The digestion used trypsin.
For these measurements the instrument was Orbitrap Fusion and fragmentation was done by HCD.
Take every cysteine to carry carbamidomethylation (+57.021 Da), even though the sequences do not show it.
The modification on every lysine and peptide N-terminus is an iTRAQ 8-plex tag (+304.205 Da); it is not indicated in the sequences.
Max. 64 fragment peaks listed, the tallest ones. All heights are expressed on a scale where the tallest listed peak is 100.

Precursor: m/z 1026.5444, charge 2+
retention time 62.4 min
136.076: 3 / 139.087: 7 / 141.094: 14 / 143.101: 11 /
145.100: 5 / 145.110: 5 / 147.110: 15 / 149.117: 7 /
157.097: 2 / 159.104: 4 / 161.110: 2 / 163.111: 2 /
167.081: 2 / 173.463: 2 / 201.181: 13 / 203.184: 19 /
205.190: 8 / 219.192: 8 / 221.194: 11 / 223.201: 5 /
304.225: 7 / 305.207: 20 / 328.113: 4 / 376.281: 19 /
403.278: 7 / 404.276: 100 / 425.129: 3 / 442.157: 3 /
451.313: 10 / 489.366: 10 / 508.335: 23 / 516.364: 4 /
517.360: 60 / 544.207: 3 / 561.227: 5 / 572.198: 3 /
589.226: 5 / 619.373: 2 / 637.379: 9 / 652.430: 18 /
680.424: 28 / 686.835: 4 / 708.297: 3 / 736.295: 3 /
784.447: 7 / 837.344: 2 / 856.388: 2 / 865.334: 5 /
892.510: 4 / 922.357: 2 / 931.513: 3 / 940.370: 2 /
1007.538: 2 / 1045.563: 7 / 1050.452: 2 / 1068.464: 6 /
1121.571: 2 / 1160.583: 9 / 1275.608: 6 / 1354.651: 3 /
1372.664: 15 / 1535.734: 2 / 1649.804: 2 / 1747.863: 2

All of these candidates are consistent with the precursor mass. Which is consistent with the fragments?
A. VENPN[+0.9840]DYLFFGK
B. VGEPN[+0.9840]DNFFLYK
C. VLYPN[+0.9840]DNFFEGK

Candidate C. Ion matches (b and y): 3 for A, 2 for B and 17 for C.

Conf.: confident
Fragment ions: 451.313: y1+ | 508.335: y2+ | 637.379: y3+ | 784.447: y4+ | 931.513: y5+ | 1045.563: y6+ | 1160.583: y7+ | 1275.608: y8+ | 1372.664: y9+ | 686.835: y9++ | 1535.734: y10+ | 404.276: b1+ | 517.360: b2+ | 680.424: b3+ | 892.510: b5+ | 1007.538: b6+ | 1121.571: b7+ | 619.373: y3-H2O+ | 1354.651: y9-H2O+ | 376.281: a1+ | 489.366: a2+ | 652.430: a3+ | 328.113: internal-PN[+0.9840]D | 442.157: internal-PN[+0.9840]DN | 589.226: internal-PN[+0.9840]DNF | 736.295: internal-PN[+0.9840]DNFF | 136.076: Y immonium